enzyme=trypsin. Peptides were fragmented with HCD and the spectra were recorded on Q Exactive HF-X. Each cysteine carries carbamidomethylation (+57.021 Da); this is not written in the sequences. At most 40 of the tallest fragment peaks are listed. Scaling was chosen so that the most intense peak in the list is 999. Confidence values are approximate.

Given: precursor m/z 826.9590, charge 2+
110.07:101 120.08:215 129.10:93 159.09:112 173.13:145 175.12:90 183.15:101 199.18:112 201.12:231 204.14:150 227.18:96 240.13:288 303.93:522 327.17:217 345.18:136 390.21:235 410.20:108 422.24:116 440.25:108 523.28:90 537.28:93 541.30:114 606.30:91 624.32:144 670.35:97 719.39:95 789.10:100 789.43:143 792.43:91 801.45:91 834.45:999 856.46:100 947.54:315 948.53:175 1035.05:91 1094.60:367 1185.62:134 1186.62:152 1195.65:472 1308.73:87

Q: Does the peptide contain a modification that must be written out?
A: No, none to report.

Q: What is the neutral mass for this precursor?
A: The value is 1651.903 Da, the product of (m/z − 1.00728) and 2.

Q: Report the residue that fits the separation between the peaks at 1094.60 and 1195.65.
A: Peak-to-peak difference 101.05; matches threonine (T), residue mass 101.05.

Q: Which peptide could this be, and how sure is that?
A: GSLSLTFLPLSFWGK (confidence 99%)

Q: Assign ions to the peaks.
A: 120.08 imm. F, 129.10 y1-H2O, 159.09 imm. W, 173.13 SL-CO internal, 201.12 SL internal, 204.14 y2, 240.13 b3-H2O, 327.17 b4-H2O, 345.18 b4, 390.21 y3, 440.25 b5-H2O, 537.28 y4, 541.30 b6-H2O, 606.30 y5-H2O, 624.32 y5, 719.39 y6-H2O, 801.45 b8-H2O, 834.45 y7, 947.54 y8, 1094.60 y9, 1195.65 y10, 1308.73 y11

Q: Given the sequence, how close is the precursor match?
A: The calculated m/z is 826.9560, so the error is +3.7 ppm.

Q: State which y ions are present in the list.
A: y2, y3, y4, y5, y7, y8, y9, y10 and y11.